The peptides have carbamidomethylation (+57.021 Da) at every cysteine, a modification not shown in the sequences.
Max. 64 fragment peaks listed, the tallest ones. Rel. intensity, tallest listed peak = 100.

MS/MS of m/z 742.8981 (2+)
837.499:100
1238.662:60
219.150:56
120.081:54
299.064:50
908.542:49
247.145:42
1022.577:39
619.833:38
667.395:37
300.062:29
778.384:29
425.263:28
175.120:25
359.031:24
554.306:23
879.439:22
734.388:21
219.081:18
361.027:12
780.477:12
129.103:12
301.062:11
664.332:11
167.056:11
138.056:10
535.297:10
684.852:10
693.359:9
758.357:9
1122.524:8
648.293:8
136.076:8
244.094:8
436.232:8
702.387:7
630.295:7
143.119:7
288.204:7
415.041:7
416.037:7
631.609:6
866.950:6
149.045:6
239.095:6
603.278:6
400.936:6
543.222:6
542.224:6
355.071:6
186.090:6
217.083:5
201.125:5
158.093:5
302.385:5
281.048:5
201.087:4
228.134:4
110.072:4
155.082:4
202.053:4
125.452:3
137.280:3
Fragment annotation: 175.120 [y1+], 288.204 [y2+], 425.263 [y3+], 554.306 [y4+], 667.395 [y5+], 780.477 [y6+], 837.499 [y7+], 908.542 [y8+], 1022.577 [y9+], 1238.662 [y11+], 619.833 [y11++], 693.359 [y12++], 247.145 [b2+], 648.293 [b6+], 158.093 [y1-NH3+], 684.852 [y12-NH3++], 630.295 [b6-H2O+], 219.150 [a2+], 734.388 [parent-NH3++], 186.090 [internal NA], 217.083 [internal SQ(deam)], 244.094 [internal Q(deam)N], 110.072 [Imm-H], 120.081 [Imm-F]
Top hit: VFSQ(deam)NAGLLEHLR [very strong, 98%]
PTMs: deamidation on Q4
Monoisotopic mass: 1483.7783 Da
Precursor error: +2.2 ppm
Explained intensity: 62%
From protein: Zinc finger and SCAN domain-containing protein 26 (ZSCAN26, Q16670)
Protein positions: 318-330

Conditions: This sample is of Homo sapiens origin. The peptides result from digestion with trypsin. The method of fragmentation was HCD.